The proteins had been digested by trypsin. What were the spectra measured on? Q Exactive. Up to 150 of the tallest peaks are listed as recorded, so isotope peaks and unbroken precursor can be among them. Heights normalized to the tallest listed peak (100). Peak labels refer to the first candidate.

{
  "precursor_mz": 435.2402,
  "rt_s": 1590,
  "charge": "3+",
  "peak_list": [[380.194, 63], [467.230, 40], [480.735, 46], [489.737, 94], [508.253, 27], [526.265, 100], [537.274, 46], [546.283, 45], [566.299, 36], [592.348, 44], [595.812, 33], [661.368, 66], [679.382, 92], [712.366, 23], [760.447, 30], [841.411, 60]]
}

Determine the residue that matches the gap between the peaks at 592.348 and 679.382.
That is a gap of 87.034, so it matches serine (S) (residue mass 87.032).

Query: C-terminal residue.
H = histidine.

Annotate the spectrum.
526.265  y5
712.366  y7
841.411  y8
489.737  y9++
546.283  y10++
595.812  y11++
592.348  b5
679.382  b6
508.253  y5-H2O
480.735  y9-H2O++
537.274  y10-H2O++
661.368  b6-H2O
380.194  LHE internal
467.230  LHES internal

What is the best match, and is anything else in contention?
LVLHESVTATPH
Estimated confidence: secure